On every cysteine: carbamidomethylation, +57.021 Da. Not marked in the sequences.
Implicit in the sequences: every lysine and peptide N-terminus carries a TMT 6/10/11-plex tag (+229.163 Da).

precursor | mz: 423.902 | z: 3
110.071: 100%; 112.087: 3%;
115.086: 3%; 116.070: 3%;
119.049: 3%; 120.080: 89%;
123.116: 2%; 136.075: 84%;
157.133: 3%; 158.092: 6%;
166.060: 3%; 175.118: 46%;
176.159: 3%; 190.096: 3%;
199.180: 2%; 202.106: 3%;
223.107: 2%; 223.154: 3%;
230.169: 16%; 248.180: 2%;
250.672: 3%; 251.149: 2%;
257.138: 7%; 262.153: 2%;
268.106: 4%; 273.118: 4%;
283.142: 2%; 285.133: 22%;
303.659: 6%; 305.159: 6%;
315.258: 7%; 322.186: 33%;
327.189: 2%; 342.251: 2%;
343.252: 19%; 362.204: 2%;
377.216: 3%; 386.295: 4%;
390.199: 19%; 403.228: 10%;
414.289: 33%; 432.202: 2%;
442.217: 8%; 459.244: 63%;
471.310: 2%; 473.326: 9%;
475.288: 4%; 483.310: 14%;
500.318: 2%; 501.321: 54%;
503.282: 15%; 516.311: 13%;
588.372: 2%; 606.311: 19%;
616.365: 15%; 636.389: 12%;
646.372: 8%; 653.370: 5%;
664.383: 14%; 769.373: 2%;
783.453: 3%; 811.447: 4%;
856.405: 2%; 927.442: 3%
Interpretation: LASYFHFR
Estimated confidence: near certain, 99%
PTMs: only the fixed ones
Calculated monoisotopic mass: 1268.6869 Da
Matched intensity: 83%
Backbone bonds with an ion: 7 of 7
From protein: Radial spoke head protein 9 homolog (NEMVEDRAFT_v1g149996, A7T8C0)
Residues: 153-160
Organism: Nematostella vectensis
Peaks accounted for: Imm-H = 110.07 | Imm-R-NH3 = 112.09 | Imm-F = 120.08 | Imm-Y = 136.08 | y1-NH3 = 158.09 | y1 = 175.12 | tag ion = 230.17 | int(FH-CO) = 257.14 | int(FH) = 285.13 | y4^2 = 303.66 | y2-NH3 = 305.16 | a1 = 315.26 | y2 = 322.19 | b1 = 343.25 | a2 = 386.30 | b2 = 414.29 | int(FHF) = 432.20 | y3-NH3 = 442.22 | y3 = 459.24 | a3 = 473.33 | b3-H2O = 483.31 | b3 = 501.32 | y4 = 606.31 | a4 = 636.39 | b4-H2O = 646.37 | b4 = 664.38 | y5 = 769.37 | a5 = 783.45 | b5 = 811.45 | y6 = 856.41 | y7 = 927.44

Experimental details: Origin (species): Nematostella vectensis. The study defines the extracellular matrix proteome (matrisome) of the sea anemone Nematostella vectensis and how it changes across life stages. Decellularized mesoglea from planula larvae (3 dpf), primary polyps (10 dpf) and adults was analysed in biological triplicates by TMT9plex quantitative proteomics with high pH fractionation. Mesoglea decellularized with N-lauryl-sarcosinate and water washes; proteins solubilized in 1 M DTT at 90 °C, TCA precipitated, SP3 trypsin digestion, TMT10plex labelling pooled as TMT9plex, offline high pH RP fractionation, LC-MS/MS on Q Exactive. Recorded for this sample: material: decellularized mesoglea (extracellular matrix). The digesting enzyme was trypsin. Analysis was carried out on Q Exactive.